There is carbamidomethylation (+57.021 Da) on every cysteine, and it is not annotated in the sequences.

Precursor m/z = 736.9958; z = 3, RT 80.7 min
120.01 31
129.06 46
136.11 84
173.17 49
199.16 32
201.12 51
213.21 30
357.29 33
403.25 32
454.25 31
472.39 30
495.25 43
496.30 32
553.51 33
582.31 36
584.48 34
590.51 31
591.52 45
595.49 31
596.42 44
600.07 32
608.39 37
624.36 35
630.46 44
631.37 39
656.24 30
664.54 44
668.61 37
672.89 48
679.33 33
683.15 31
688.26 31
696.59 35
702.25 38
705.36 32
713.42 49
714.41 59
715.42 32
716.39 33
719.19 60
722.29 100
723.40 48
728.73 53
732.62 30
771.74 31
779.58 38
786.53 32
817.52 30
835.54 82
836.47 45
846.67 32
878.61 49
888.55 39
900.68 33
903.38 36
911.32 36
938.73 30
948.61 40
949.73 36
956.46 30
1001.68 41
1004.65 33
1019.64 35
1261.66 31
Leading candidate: YESDM(+15.99)VTGGYAALINLCCR
Reliability: probable
Modifications: oxidation on M5 | Chemical formula: C92H145N25O32S3 | Calculated monoisotopic mass: 2207.9650 Da | Error: +0.3 ppm | Cleavages seen: 7 of 18 | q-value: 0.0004 | Stretches of unproven order: Y1-G8, Y10-A11, L16-R19
Interpreted peaks: 608.39 [y4] | 722.29 [y5] | 835.54 [y6] | 948.61 [y7] | 1019.64 [y8] | 656.24 [y11(2+)] | 956.46 [b9] | 1261.66 [b12] | 688.26 [b13(2+)] | 495.25 [y3 or b4] | 136.11 [imm. Y] | 723.40 [y5 13C] | 836.47 [y6 13C]

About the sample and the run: Digestion protease: trypsin. MS/MS acquired on Orbitrap Eclipse. Fragment m/z values are accurate only to about 0.5.